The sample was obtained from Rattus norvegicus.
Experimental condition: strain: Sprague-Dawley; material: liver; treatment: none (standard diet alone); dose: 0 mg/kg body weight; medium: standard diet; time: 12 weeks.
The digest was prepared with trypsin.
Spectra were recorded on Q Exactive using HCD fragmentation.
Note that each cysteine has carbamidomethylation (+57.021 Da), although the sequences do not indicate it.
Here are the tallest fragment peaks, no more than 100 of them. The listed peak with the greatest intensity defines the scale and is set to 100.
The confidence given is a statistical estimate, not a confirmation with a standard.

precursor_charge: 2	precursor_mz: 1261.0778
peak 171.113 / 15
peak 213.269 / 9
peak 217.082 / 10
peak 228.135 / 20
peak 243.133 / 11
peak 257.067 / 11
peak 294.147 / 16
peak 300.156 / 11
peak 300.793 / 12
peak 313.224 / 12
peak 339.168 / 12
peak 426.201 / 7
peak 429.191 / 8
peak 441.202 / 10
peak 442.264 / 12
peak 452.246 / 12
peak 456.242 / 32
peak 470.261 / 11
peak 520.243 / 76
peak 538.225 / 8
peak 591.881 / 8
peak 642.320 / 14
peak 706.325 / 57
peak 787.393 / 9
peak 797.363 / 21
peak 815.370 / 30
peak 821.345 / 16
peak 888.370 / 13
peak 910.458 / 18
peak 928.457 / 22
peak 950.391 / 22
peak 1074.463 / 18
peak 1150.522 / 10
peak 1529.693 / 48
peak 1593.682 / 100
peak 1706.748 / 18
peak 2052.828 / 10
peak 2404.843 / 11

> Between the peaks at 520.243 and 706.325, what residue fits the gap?
The residue mass of tryptophan (W) is 186.079, which matches the gap of 186.082.

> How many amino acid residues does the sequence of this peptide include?
22 residues.

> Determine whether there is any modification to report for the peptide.
Yes: oxidation on M21.

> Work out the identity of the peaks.
b2 = 171.11, internal-ES = 217.08, b3 = 228.14, internal-LE = 243.13, y2 = 294.15, internal-GLE = 300.16, a5 = 442.26, b5-H2O = 452.25, y4-CH4SO = 456.24, b5 = 470.26, y4 = 520.24, y5-CH4SO = 642.32, y5 = 706.33, y13^2+ = 797.36, b8 = 815.37, y6 = 821.35, b9-H2O = 910.46, b9 = 928.46, y7 = 950.39, y9 = 1150.52, y13-CH4SO = 1529.69, y13 = 1593.68, y14 = 1706.75

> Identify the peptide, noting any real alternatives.
GLGLESEELPSQMSIEDWPEM(ox)K, 99%

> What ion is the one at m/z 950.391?
That peak, m/z 950.391, is y7: the last 7 residues (EDWPEMK), charge 1+.